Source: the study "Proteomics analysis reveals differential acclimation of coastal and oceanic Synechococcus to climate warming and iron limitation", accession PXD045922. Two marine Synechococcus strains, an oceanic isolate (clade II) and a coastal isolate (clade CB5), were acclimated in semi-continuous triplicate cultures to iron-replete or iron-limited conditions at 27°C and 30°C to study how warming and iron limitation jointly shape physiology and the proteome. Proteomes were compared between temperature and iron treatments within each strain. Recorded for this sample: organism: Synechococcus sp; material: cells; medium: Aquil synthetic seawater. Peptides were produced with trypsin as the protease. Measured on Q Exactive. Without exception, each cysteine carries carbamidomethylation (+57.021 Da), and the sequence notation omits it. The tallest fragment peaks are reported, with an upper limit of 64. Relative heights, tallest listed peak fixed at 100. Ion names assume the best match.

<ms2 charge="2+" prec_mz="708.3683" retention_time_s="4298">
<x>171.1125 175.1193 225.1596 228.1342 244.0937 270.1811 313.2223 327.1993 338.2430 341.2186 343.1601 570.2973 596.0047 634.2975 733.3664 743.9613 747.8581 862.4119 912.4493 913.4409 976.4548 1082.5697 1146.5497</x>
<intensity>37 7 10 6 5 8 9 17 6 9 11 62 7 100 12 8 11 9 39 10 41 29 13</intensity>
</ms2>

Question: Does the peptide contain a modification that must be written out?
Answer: Yes - oxidation on M12.

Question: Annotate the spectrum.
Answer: 171.11: b2+, 175.12: y1+, 228.13: IN internal, 244.09: NE internal, 270.18: b3+, 327.20: b4+, 341.22: AVGI internal, 343.16: NEV internal, 570.30: y6-CH4SO+, 634.30: y6+, 733.37: y7+, 862.41: y8+, 912.45: y9-CH4SO+, 976.45: y9+, 1146.55: y11+

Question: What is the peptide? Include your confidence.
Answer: VAVGINEVPSGM[Oxidation]AR
Reliability: 98%

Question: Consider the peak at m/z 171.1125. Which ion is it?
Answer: The peak at m/z 171.1125 is the ion b2+, which here means the first 2 residues (VA), charge 1+.

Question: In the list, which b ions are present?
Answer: b2, b3 and b4.